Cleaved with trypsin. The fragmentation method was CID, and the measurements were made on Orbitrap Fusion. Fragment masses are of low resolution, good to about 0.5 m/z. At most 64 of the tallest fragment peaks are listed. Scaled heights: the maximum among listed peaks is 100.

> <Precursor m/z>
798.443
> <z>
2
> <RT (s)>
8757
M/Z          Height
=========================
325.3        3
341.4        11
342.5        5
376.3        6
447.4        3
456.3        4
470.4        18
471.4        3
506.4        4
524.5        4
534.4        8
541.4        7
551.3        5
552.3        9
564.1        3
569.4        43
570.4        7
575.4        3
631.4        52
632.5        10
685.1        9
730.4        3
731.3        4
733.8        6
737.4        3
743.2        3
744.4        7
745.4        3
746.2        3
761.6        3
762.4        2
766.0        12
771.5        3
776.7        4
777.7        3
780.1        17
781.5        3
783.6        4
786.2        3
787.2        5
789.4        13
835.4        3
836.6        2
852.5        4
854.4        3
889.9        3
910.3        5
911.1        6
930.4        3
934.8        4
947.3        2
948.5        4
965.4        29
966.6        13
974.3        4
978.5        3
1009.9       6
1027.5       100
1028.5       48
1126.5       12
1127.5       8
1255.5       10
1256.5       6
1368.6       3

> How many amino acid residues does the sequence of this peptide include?
A total of 14 residues.

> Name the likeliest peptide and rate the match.
NLLEVPADLPPYVR - 99%

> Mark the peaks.
  1027.5 y9
  631.4 y5
  1028.5 y9 13C
  569.4 b5
  965.4 b9
  470.4 b4
  789.4 prec-H2O²⁺
  966.6 b9 13C
  1126.5 y10
  341.4 b3
  632.5 y5 13C
  1255.5 y11
  552.3 b5-NH3
  685.1 y12²⁺
  1127.5 y10 13C
  534.4 y4
  541.4 a5
  570.4 b5 13C
  744.4 y6
  1256.5 y11 13C
  551.3 b5-H2O
  852.5 b8
  948.5 b9-NH3
  737.4 b7
  835.4 b8-NH3
  471.4 b4 13C
  745.4 y6 13C

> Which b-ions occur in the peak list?
b3, b4, b5, b7, b8 and b9.